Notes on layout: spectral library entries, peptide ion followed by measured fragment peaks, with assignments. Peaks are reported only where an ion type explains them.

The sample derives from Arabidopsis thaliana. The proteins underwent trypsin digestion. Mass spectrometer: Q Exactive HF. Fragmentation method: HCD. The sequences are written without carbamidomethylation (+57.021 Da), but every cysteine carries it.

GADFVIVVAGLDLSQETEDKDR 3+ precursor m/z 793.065
Peak: 102.055 / 7 imm. E
Peak: 120.081 / 21 imm. F
Peak: 129.066 / 7 b2
Peak: 175.119 / 7 y1
Peak: 244.093 / 18 b3
Peak: 363.166 / 12 a4
Peak: 391.161 / 12 b4
Peak: 418.242 / 7 y3
Peak: 462.235 / 10 a5
Peak: 490.231 / 20 b5
Peak: 603.312 / 9 b6
Peak: 753.357 / 23 y13^2+
Peak: 788.881 / 13 y14^2+
Peak: 838.411 / 21 y15^2+
Peak: 887.944 / 42 y16^2+
Peak: 944.487 / 27 y17^2+
Peak: 994.015 / 9 y18^2+
Peak: 1107.484 / 10 y9
Peak: 1160.603 / 100 y21^2+
Conf.: near certain

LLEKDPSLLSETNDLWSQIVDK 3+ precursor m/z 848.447
Peak: 129.102 / 28 y1-H2O
Peak: 130.086 / 6 y1-NH3
Peak: 147.113 / 25 y1
Peak: 159.091 / 21 imm. W
Peak: 199.181 / 48 a2
Peak: 201.122 / 6 SL internal
Peak: 213.088 / 5 DP internal
Peak: 216.098 / 8 TN internal
Peak: 217.082 / 8 SE internal
Peak: 227.177 / 36 b2
Peak: 262.140 / 67 y2
Peak: 300.119 / 7 DPS internal
Peak: 300.169 / 5 b5^2+
Peak: 329.181 / 4 SQI internal
Peak: 331.125 / 23 TND internal
Peak: 356.216 / 8 b3
Peak: 361.208 / 57 y3
Peak: 411.259 / 7 PSLL internal
Peak: 428.251 / 5 SQIV internal
Peak: 474.293 / 37 y4
Peak: 484.314 / 5 b4
Peak: 539.808 / 17 b10-H2O^2+
Peak: 548.814 / 6 b10^2+
Peak: 599.341 / 27 b5
Peak: 602.349 / 10 y5
Peak: 689.382 / 100 y6
Peak: 765.409 / 6 b7-H2O
Peak: 783.422 / 22 b7
Peak: 875.462 / 88 y7
Peak: 896.512 / 70 b8
Peak: 988.553 / 28 y8
Peak: 1009.596 / 37 b9
Peak: 1035.507 / 5 b18^2+
Peak: 1096.626 / 7 b10
Peak: 1103.568 / 20 y9
Peak: 1217.621 / 31 y10
Peak: 1225.682 / 7 b11
Peak: 1318.662 / 25 y11
Peak: 1534.740 / 7 y13
Peak: 1535.740 / 7 y13 isotope
Conf.: near certain

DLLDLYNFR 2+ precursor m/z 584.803
Peak: 120.081 / 4 imm. F
Peak: 136.076 / 10 imm. Y
Peak: 175.119 / 8 y1
Peak: 201.123 / 100 a2
Peak: 227.174 / 2 LL internal
Peak: 229.118 / 58 b2
Peak: 322.186 / 3 y2
Peak: 342.202 / 9 b3
Peak: 419.206 / 2 y3-NH3
Peak: 436.231 / 11 y3
Peak: 457.228 / 7 b4
Peak: 599.293 / 34 y4
Peak: 712.376 / 30 y5
Peak: 827.405 / 63 y6
Peak: 940.487 / 29 y7
Conf.: near certain